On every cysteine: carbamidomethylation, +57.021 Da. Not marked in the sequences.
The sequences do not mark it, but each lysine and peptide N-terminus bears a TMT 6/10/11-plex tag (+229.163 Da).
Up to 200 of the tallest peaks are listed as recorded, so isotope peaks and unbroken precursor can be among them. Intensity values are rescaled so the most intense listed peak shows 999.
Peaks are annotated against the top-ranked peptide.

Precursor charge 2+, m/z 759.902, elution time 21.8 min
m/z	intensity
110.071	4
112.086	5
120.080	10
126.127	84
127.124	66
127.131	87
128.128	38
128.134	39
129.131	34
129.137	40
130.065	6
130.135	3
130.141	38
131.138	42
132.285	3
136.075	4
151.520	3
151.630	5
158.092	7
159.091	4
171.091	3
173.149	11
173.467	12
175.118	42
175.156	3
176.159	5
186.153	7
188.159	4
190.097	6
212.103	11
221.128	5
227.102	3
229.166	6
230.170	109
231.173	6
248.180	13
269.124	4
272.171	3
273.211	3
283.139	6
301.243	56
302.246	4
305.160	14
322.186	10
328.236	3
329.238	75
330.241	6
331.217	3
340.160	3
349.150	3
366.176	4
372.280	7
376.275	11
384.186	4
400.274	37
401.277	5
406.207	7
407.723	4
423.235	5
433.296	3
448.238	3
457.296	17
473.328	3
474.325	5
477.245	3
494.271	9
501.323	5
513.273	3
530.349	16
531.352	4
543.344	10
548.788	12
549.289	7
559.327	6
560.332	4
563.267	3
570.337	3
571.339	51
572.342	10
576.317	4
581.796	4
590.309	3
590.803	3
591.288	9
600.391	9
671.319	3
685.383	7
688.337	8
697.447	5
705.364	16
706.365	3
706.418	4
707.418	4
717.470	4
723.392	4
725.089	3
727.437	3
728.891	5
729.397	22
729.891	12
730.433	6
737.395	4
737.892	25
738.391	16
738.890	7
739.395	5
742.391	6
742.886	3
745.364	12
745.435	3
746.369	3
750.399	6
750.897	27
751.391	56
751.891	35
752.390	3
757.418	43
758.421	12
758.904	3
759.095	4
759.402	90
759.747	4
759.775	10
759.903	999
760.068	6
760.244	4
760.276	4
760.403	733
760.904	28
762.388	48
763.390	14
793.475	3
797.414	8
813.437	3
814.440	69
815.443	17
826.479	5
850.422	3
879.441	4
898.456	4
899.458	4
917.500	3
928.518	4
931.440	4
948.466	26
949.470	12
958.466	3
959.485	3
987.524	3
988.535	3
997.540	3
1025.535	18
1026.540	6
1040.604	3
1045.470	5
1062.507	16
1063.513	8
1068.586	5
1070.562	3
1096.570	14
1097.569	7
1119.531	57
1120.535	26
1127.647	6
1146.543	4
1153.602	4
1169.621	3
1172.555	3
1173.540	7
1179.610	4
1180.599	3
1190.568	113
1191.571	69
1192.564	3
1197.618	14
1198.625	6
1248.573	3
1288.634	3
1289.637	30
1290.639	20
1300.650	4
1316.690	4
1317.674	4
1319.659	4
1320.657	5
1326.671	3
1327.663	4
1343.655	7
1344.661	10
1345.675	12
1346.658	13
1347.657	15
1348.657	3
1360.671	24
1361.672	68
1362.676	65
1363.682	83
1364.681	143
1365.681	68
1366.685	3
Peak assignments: 175.118 y(1) +R | 322.186 y(2) +F | 423.235 y(3) +T | 494.271 y(4) +A | 705.364 y(6) +PN | 762.388 y(7) +G | 948.466 y(8) +W | 1062.507 y(9) +N | 1119.531 y(10) +G | 1190.568 y(11) +A | 329.238 b(1) +V | 400.274 b(2) +A | 457.296 b(3) +G | 571.339 b(4) +N | 757.418 b(5) +W | 814.440 b(6) +G | 1025.535 b(8) +PN | 1096.570 b(9) +A | 1197.618 b(10) +T | 158.092 y(1)-NH3 | 305.160 y(2)-NH3 | 406.207 y(3)-NH3 | 477.245 y(4)-NH3 | 591.288 y(5)-NH3 | 688.337 y(6)-NH3 | 745.364 y(7)-NH3 | 931.440 y(8)-NH3 | 1172.555 y(11)-H2O | 1173.540 y(11)-NH3 | 797.414 b(6)-NH3 | 1179.610 b(10)-H2O | 1326.671 b(11)-H2O | 1327.663 b(11)-NH3 | 301.243 a(1) | 372.280 a(2) | 543.344 a(4) | 997.540 a(8) | 1169.621 a(10) | 750.897 parent-H2O²⁺ | 751.391 parent-NH3²⁺ | 759.903 parent²⁺ | 212.103 int PN | 269.124 int GPN | 283.139 int PNA | 340.160 int GPNA | 384.186 int PNAT | 112.086 R-NH3 immonium | 120.080 F immonium | 159.091 W immonium | 230.170 intact tag | 126.127 reporter ion | 127.124 reporter ion | 127.131 reporter ion | 128.128 reporter ion | 128.134 reporter ion | 129.131 reporter ion | 129.137 reporter ion | 130.135 reporter ion | 130.141 reporter ion | 131.138 reporter ion | 231.173 intact tag+i | 302.246 a(1)+i | 330.241 b(1)+i | 401.277 b(2)+i | 572.342 b(4)+i | 706.365 y(6)+i | 746.369 y(7)-NH3+i | 751.891 parent-NH3²⁺+i | 752.390 parent-NH3²⁺+2i | 758.421 b(5)+i | 763.390 y(7)+i | 815.443 b(6)+i | 949.470 y(8)+i | 1026.540 b(8)+i | 1063.513 y(9)+i | 1097.569 b(9)+i | 1120.535 y(10)+i | 1191.571 y(11)+i | 1192.564 y(11)+2i | 1198.625 b(10)+i
Hits:
* VAGNWGPNATFR (prob. 99%)
Modifications: only the fixed ones; Chemical formula: C66[13C]4H104N19[15N]O18; Intensity explained: 59%; Bonds covered: 10 of 11; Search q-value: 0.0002; From protein: UDP-galactopyranose mutase-like protein (CTHT_0002740, G0RZF1); Protein positions: 198-209; Organism: Chaetomium thermophilum; Precursor neutral mass: 1517.789 Da; Residues the ladder does not order: P7-N8

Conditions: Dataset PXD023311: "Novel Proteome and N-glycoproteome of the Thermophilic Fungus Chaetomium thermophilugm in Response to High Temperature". Taxonomy: Thermochaetoides thermophila. The sample: strain: CGMCC 3.17990; material: mycelium; medium: CCM medium; time: 3 days growth; temperature: 30, 50 and 55 °C mixed in one TMT set; fraction: 10. Protease: trypsin. Acquisition details: instrument Q Exactive Plus, fragmentation HCD.